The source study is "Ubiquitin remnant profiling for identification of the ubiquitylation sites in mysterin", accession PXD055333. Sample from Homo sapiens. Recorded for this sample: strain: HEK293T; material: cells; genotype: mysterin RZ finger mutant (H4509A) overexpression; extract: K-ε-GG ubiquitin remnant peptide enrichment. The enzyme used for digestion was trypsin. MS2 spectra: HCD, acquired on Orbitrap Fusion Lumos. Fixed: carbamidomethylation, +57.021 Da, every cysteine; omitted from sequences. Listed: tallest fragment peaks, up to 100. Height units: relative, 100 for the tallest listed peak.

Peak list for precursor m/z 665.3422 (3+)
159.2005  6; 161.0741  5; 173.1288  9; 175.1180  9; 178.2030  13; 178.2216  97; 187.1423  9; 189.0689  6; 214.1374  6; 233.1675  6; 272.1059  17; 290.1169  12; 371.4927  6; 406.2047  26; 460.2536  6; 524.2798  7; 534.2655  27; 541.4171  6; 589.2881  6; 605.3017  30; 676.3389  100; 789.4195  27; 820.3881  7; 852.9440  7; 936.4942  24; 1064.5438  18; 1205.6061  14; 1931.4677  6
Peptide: GMTVEGLK[GG]QFIAAQGSSR
Chance of being right: 0.99
Molecular formula: C84H140N26O28S
Bonds covered: 10 of 17
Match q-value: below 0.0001
Precursor neutral mass: 1993.005 Da
Order taken from the database: G1-M2, V4-K8, G15-S17
Peak identities:
161.07	a2
175.12	y1
189.07	b2
272.11	b3-H2O
290.12	b3
406.20	y4
460.25	int QFIA
534.27	y5
605.30	y6
676.34	y7
789.42	y8
852.94	y15++
936.49	y9
1064.54	y10
1205.61	b10